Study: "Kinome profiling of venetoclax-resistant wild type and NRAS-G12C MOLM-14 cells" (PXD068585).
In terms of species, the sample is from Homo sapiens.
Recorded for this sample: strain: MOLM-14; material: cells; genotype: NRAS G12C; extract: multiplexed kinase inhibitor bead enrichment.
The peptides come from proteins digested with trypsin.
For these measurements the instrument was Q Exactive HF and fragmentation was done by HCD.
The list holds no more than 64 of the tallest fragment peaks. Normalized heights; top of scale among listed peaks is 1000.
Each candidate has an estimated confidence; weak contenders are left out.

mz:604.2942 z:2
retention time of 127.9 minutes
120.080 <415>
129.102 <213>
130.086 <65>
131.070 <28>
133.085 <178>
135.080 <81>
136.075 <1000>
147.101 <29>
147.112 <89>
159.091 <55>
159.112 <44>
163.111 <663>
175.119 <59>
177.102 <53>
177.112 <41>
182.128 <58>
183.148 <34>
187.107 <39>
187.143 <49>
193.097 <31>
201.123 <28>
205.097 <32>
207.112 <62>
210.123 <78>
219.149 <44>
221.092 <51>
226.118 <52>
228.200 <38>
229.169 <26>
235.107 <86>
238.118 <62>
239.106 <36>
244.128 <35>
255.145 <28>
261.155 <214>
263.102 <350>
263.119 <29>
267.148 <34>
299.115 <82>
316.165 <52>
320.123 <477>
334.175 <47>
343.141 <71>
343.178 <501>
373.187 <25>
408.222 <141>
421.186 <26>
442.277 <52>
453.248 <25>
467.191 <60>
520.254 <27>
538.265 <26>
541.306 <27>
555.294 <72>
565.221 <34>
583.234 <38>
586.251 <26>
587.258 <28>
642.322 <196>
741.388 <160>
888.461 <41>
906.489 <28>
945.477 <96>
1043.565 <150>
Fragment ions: 136.075 [Imm-Y], 320.123 [b3], 120.080 [Imm-F], 263.102 [b2], 261.155 [y2], 129.102 [y1-18], 642.322 [y5], 741.388 [y6], 408.222 [y3], 945.477 [y8], 147.112 [y1], 235.107 [a2], 555.294 [y4], 130.086 [y1-17], 467.191 [b4], 177.102 [internal GF-28], 316.165 [internal FVS-18], 221.092 [internal YG], 334.175 [internal FVS], 159.112 [internal VS-28], 888.461 [y7], 187.107 [internal VS], 244.128 [y2-17], 205.097 [internal GF], 193.097 [internal YG-28], 538.265 [y4-17]
Top candidate: (+42.01)-GYGFVSFFNK, 90%
PTMs: acetylation on the N-terminus
Calculated monoisotopic mass: 1206.5710 Da
Error: +2.4 ppm
Backbone bonds with an ion: 8 of 9
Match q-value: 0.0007
Protein match: Cytotoxic granule associated RNA binding protein TIA1 (TIA1, P31483)
Measured neutral mass: 1206.574 Da
Order taken from the database: G1-Y2